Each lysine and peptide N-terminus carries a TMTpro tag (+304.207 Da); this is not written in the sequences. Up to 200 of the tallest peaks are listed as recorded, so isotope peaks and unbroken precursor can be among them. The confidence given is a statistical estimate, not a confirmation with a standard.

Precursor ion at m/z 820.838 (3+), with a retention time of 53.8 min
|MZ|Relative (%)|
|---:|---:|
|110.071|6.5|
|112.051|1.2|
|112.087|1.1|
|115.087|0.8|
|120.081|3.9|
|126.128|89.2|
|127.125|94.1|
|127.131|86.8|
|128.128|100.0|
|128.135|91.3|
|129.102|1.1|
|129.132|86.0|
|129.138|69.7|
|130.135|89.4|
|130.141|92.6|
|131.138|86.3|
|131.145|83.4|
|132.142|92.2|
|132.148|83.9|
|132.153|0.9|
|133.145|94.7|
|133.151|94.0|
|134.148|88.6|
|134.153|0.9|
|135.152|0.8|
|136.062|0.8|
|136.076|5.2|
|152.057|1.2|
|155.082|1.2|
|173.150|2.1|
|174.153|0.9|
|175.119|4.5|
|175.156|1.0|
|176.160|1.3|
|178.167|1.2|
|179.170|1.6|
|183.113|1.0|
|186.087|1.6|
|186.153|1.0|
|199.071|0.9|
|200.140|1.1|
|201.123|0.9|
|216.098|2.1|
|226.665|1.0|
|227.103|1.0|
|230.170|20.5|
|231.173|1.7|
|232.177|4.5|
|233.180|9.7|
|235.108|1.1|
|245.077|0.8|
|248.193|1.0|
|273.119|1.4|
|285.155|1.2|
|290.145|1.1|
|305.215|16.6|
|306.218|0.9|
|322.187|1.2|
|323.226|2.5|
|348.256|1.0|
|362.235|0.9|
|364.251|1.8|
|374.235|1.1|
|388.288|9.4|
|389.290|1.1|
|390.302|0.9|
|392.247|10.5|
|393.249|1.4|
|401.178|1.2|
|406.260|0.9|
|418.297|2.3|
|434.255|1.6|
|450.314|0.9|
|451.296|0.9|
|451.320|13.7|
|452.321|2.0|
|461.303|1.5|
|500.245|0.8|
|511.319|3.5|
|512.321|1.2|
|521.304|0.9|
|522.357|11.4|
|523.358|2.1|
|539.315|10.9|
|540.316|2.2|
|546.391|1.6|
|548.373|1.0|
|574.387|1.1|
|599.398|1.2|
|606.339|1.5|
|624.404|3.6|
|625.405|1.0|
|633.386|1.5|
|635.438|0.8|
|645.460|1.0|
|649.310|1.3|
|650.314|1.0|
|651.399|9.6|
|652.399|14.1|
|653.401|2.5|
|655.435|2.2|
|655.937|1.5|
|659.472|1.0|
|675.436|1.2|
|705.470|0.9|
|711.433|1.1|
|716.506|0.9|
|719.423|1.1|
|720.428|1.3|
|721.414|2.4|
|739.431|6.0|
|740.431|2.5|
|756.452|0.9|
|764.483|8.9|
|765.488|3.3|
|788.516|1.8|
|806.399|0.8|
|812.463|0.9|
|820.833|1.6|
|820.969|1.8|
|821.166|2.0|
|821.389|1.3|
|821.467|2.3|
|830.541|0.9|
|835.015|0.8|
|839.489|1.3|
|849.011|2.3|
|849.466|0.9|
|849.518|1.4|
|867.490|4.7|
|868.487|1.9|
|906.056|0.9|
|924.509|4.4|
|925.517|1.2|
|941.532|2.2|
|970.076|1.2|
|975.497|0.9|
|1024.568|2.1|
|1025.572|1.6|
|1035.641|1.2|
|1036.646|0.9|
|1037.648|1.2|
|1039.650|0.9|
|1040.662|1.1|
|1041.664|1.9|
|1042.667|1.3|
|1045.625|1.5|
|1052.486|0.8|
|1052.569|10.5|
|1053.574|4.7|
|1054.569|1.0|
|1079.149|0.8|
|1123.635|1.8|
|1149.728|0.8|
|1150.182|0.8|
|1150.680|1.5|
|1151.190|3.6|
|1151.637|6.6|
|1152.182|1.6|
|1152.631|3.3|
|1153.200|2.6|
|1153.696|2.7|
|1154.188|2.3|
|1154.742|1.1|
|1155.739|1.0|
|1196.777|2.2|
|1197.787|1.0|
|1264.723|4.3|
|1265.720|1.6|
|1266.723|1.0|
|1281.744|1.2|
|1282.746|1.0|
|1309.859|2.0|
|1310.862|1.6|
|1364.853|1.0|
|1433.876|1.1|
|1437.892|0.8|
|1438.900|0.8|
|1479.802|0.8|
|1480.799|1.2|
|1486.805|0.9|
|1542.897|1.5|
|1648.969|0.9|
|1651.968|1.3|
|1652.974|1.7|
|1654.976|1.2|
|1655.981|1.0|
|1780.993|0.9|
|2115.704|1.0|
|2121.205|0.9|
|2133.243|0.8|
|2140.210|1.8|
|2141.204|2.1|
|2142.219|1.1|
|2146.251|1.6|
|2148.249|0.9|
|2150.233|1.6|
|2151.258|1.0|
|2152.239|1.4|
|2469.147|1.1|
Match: SFLSQGQVLKLEAK [99%]
Formula: C94[13C]21H193N21[15N]6O30; Calculated mass: 2459.4933 Da; Precursor neutral mass: 2459.492 Da
Matched peaks: 120.081 (immonium F); 126.128 (reporter ion); 127.125 (reporter ion); 127.131 (reporter ion); 128.128 (reporter ion); 128.135 (reporter ion); 129.132 (reporter ion); 129.138 (reporter ion); 130.135 (reporter ion); 130.141 (reporter ion); 131.138 (reporter ion); 131.145 (reporter ion); 132.142 (reporter ion); 132.148 (reporter ion); 132.153 (reporter ion); 133.145 (reporter ion); 133.151 (reporter ion); 134.148 (reporter ion); 134.153 (reporter ion); 135.152 (reporter ion); 183.113 (internal LS-18); 186.087 (internal QG); 201.123 (internal LS); 216.098 (internal SQ); 273.119 (internal SQG); 285.155 (internal GQV); 305.215 (whole tag); 306.218 (whole tag iso1); 364.251 (a1); 374.235 (y4-17^2+); 392.247 (b1); 393.249 (b1 iso1); 401.178 (internal SQGQ); 451.320 (y1); 452.321 (y1 iso1); 511.319 (a2); 512.321 (a2 iso1); 521.304 (b2-18); 522.357 (y2); 523.358 (y2 iso1); 539.315 (b2); 540.316 (b2 iso1); 546.391 (internal LK); 624.404 (a3); 625.405 (a3 iso1); 633.386 (y3-18); 645.460 (internal VLK); 651.399 (y3); 652.399 (b3); 653.401 (b3 iso1); 655.435 (y6^2+); 655.937 (y6^2+ iso1); 675.436 (internal KLE); 711.433 (a4); 721.414 (b4-18); 739.431 (b4); 740.431 (b4 iso1); 764.483 (y4); 765.488 (y4 iso1); 788.516 (internal LKLE); 820.833 (prec^3+); 821.166 (prec^3+ iso1); 839.489 (a5); 849.011 (b10^2+); 849.518 (b10^2+ iso1); 867.490 (b5); 868.487 (b5 iso1); 924.509 (b6); 925.517 (b6 iso1); 970.076 (b12^2+); 1024.568 (a7); 1025.572 (a7 iso1); 1052.569 (b7); 1053.574 (b7 iso1); 1054.569 (b7 iso2); 1151.637 (b8); 1152.631 (b8 iso1); 1196.777 (y5); 1197.787 (y5 iso1); 1264.723 (b9); 1265.720 (b9 iso1); 1266.723 (b9 iso2); 1309.859 (y6); 1310.862 (y6 iso1)

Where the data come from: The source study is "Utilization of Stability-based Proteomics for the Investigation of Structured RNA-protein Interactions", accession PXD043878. The specimen is from Homo sapiens. The sample: strain: LNCaP; material: nuclear lysate. Enzyme used for proteolysis: trypsin. Precursors were fragmented using HCD; instrument: Orbitrap Exploris 480.